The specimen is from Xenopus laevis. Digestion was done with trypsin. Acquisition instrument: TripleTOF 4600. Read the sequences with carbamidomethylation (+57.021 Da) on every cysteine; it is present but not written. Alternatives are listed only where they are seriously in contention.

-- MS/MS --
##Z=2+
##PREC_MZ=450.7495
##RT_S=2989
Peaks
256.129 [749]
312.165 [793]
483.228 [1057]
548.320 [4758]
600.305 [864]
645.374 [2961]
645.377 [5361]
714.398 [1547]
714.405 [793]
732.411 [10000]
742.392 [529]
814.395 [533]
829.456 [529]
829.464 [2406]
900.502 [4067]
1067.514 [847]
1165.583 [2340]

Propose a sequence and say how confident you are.
APSPPLYR
Confidence in the match: confident

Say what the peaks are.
{"732.411": "y6", "548.320": "y4", "900.502": "parent", "645.374": "y5", "714.398": "y6-H2O", "256.129": "b3", "829.456": "y7"}

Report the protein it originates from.
60S ribosomal protein L18a (XELAEV_18021206mg, A0A974HR59), residues 43 to 50 (not unique: other genes encoding it, 1).

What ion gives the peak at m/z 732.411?
The ion y6 accounts for m/z 732.411: the last 6 residues (SPPLYR), charge 1+.

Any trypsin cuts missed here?
None present.

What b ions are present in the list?
b3.